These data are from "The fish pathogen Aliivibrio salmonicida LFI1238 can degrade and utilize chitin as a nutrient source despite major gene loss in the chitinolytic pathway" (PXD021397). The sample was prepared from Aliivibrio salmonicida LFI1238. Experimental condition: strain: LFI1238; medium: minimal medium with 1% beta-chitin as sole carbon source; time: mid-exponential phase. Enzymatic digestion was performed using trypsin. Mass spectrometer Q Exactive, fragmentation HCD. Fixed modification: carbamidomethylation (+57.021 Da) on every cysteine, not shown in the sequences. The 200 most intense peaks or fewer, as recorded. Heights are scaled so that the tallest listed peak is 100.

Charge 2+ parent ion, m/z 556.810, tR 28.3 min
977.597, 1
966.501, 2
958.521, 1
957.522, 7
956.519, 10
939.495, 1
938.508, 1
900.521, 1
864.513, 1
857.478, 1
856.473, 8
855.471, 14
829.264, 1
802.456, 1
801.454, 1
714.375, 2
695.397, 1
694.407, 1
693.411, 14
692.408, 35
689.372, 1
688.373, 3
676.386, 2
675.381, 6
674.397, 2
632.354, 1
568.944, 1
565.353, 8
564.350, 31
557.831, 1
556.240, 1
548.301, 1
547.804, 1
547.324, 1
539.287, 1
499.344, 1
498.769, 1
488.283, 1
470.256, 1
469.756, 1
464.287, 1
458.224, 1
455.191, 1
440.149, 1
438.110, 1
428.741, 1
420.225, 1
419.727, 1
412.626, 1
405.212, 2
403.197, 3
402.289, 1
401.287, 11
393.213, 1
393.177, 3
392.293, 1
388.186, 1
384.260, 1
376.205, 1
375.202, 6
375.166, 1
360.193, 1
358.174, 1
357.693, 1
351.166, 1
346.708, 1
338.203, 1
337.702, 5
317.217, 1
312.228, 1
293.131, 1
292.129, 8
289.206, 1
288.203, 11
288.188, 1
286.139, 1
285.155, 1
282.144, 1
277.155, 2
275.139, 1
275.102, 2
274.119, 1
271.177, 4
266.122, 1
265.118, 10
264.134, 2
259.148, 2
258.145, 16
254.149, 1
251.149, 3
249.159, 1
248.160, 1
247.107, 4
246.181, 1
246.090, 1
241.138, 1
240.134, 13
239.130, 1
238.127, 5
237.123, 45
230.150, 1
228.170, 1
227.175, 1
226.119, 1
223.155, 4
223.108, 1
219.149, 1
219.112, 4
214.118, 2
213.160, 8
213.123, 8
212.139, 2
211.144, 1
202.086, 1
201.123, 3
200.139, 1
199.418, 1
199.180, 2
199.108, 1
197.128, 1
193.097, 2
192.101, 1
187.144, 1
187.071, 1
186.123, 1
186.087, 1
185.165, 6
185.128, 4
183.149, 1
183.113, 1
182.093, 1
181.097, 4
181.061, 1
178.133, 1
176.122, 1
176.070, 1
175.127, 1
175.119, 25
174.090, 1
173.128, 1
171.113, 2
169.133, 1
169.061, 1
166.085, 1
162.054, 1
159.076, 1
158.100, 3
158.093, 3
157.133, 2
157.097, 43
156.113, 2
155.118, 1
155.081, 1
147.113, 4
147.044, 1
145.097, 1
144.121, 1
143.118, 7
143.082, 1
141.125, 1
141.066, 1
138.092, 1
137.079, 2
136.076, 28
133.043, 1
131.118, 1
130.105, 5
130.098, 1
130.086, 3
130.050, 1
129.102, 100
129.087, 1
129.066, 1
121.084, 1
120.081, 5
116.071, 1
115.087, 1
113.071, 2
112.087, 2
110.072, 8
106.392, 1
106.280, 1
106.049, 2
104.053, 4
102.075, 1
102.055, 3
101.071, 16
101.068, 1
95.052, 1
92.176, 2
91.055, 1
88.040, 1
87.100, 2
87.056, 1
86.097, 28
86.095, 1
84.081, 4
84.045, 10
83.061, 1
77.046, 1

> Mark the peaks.
84.05 = imm(Q-NH3) | 86.10 = imm(L/I) | 87.10 = imm(L/I) 13C | 101.07 = imm(Q) | 102.08 = imm(Q) 13C | 112.09 = imm(R-NH3) | 129.10 = a2 | 136.08 = imm(Y) | 137.08 = imm(Y) 13C | 157.10 = b2 | 158.09 = y1-NH3 | 158.10 = b2 13C | 173.13 = int. VT-CO | 175.12 = y1 | 176.12 = y1 13C | 183.11 = int. VT-H2O | 199.18 = int. II-CO | 201.12 = int. VT | 227.18 = int. II | 230.15 = a3 | 237.12 = int. TY-CO | 238.13 = int. TY-CO 13C | 239.13 = int. TY-CO 13C2 | 240.13 = b3-H2O | 241.14 = b3-H2O 13C | 247.11 = int. TY-H2O | 249.16 = int. YI-CO | 258.15 = b3 | 259.15 = b3 13C | 264.13 = int. YQ-CO | 265.12 = int. TY | 266.12 = int. TY 13C | 271.18 = y2-NH3 | 277.16 = int. YI | 288.20 = y2 | 289.21 = y2 13C | 292.13 = int. YQ | 293.13 = int. YQ 13C | 346.71 = y5 2+ | 375.17 = int. TYQ-H2O | 384.26 = y3-NH3 | 393.18 = int. TYQ | 401.29 = y3 | 402.29 = y3 13C | 403.20 = b4-H2O | 405.21 = int. QYI | 419.73 = y6-NH3 2+ | 455.19 = int. YQY | 469.76 = y7-H2O 2+ | 470.26 = y7-H2O 2+ 13C | 547.32 = y4-NH3 | 547.80 = precursor-H2O 2+ | 556.24 = int. TYQY | 564.35 = y4 | 565.35 = y4 13C | 675.38 = y5-NH3 | 676.39 = y5-NH3 13C | 692.41 = y5 | 693.41 = y5 13C | 855.47 = y6 | 856.47 = y6 13C | 857.48 = y6 13C2 | 939.50 = y7-NH3 | 956.52 = y7 | 957.52 = y7 13C | 958.52 = y7 13C2

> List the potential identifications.
1. GVTYQYIIR: firm
Probable second peptide in the scan: VLVLGSGQLAR [z=2] - 213.16 = b2 | 312.23 = b3 | 688.37 = y7 | 801.45 = y8 | 900.52 = y9